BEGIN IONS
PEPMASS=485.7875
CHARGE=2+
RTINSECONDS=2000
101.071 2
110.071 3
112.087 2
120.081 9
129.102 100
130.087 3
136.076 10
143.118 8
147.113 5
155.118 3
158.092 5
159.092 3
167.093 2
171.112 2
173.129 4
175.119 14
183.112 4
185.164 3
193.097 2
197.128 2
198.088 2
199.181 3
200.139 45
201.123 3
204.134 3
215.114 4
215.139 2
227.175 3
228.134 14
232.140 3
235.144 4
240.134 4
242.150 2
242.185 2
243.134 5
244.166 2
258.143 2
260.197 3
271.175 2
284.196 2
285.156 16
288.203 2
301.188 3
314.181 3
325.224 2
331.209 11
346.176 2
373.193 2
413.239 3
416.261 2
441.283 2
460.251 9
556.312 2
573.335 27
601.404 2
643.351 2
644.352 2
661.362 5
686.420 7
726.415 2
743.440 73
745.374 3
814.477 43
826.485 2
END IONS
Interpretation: (+57.02)-VAGILEVGR
Posterior probability: 85%
Mass error: -0.3 ppm
Share of listed intensity explained: 79%
Bond coverage: 8 of 8
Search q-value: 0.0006
Protein match: protein-glutamine gamma-glutamyltransferase (TGM3, F6YMM5)
Protein positions: 490-498
Neutral mass: 969.560 Da
Order not fixed by the main ion series: none
Assigned peaks:
a1 129.10
y7 743.44
a2 200.14
y8 814.48
y5 573.34
b3 285.16
y1 175.12
b2 228.13
y3 331.21
y4 460.25
int GI-CO 143.12
y6 686.42
y1-NH3 158.09
int LE 243.13
y2-NH3 215.11
int IL-CO 199.18
int IL 227.18
y3-NH3 314.18
y2 232.14
int GILE 413.24
int GIL 284.20
int LE-CO 215.14
int GI 171.11
y5-NH3 556.31
imm(R-NH3) 112.09
int AGI 242.15
y7-NH3 726.42

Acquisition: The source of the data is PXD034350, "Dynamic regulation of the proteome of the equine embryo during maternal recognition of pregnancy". Biological source: Equus caballus. Recorded for this sample: material: embryo (conceptus). Enzymatic digestion was performed using trypsin. Instrument: Q Exactive HF (fragmentation by HCD).